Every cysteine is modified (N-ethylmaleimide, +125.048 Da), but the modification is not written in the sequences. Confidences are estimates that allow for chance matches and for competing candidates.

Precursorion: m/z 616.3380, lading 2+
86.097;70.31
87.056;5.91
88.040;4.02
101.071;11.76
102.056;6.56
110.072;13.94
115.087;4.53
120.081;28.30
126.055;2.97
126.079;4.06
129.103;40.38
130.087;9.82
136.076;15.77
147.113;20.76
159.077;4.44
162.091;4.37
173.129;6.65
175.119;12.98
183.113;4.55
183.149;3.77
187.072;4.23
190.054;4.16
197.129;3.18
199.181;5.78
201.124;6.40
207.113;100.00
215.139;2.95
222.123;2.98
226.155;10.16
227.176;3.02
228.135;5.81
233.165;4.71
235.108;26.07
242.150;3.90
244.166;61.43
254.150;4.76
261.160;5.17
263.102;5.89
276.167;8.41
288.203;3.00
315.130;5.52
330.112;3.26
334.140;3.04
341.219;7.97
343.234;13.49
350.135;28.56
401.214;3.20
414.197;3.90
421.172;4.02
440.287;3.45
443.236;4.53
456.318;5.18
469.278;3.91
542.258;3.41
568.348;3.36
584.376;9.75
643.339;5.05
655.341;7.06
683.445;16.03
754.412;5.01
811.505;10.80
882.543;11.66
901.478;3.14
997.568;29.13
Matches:
* SFDAQVQIVPK: 99%
PTMs: none; Theoretical neutral mass: 1230.6608 Da; Precursor mass error: +0.5 ppm; Matched intensity: 76%; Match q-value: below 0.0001; Species: Drosophila melanogaster; Measured neutral mass: 1230.661 Da; Order taken from the database: S1-F2
Fragment assignments:
imm. L/I: 86.10
imm. D: 88.04
imm. Q: 101.07
imm. F: 120.08
y1-H2O: 129.10
y1-NH3: 130.09
y1: 147.11
internal DA-CO: 159.08
internal DA: 187.07
internal VP: 197.13
a2: 207.11
y2-H2O: 226.16
internal QV: 228.14
b2: 235.11
internal QI: 242.15
y2: 244.17
internal FD: 263.10
internal DAQ: 315.13
internal FDA: 334.14
internal VQI: 341.22
y3: 343.23
b3: 350.14
internal DAQV: 414.20
b4: 421.17
internal VQIV: 440.29
y4: 456.32
internal QVQI: 469.28
y5: 584.38
y6: 683.45
y7: 811.51
y8: 882.54
y9: 997.57

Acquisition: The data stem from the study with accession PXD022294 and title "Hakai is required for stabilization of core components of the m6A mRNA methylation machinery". Sample: Drosophila melanogaster. S2R+ cells depleted by dsRNA over 6 days, MG132 for 6 h before RIPA lysis; SILAC heavy/light lysates mixed 1:1, in-gel trypsin digestion, C18 StageTips; LC-MS/MS on Q Exactive Plus, MaxQuant quantification. Sample details: strain: S2R+; material: cells; genotype: control knockdown (lacZ dsRNA). Proteolytic enzyme: trypsin. Recorded with HCD fragmentation (instrument: Q Exactive Plus).